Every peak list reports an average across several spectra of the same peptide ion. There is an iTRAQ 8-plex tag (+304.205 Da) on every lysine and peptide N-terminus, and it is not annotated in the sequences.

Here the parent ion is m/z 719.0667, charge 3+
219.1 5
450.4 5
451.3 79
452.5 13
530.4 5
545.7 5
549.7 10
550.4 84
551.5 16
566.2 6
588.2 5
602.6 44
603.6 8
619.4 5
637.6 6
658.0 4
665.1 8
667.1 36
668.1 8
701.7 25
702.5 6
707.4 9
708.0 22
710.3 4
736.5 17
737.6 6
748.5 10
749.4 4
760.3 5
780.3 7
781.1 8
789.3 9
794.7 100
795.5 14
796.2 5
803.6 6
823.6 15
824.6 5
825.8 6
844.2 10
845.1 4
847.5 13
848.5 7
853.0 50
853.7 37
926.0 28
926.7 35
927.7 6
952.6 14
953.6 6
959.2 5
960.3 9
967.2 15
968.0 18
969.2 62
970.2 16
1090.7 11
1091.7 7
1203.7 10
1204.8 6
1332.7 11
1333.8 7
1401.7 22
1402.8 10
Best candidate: TNVEVDQIESWVK
Estimated probability: 99%
Modifications: only the fixed ones
Elemental formula: C82[13C]14H155N23[15N]2O30
Calculated monoisotopic mass: 2154.1782 Da
Matched intensity: 60%
Organism: Arabidopsis thaliana
Residues the ladder does not order: T1-V3, D6-Q7
Identified fragments: y1 = 451.3; y1 M+1 = 452.5; y2 = 550.4; y2 M+1 = 551.5; b8²⁺ = 602.6; b3 = 619.4; b9-H2O²⁺ = 658.0; b9²⁺ = 667.1; y3 = 736.5; y3 M+1 = 737.6; b4 = 748.5; b4 M+1 = 749.4; b11-H2O²⁺ = 794.7; b11²⁺ = 803.6; y4 = 823.6; y4 M+1 = 824.6; b12-H2O²⁺ = 844.2; b5 = 847.5; b5 M+1 = 848.5; b12²⁺ = 853.0; y5 = 952.6; y5 M+1 = 953.6; b7 = 1090.7; b7 M+1 = 1091.7; b8 = 1203.7; b8 M+1 = 1204.8; b9 = 1332.7; b9 M+1 = 1333.8; b10-H2O = 1401.7; b10-H2O M+1 = 1402.8

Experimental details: Sample from Arabidopsis thaliana. Dissociation method: CID. Low-resolution MS/MS; allow 0.5 m/z on fragment masses.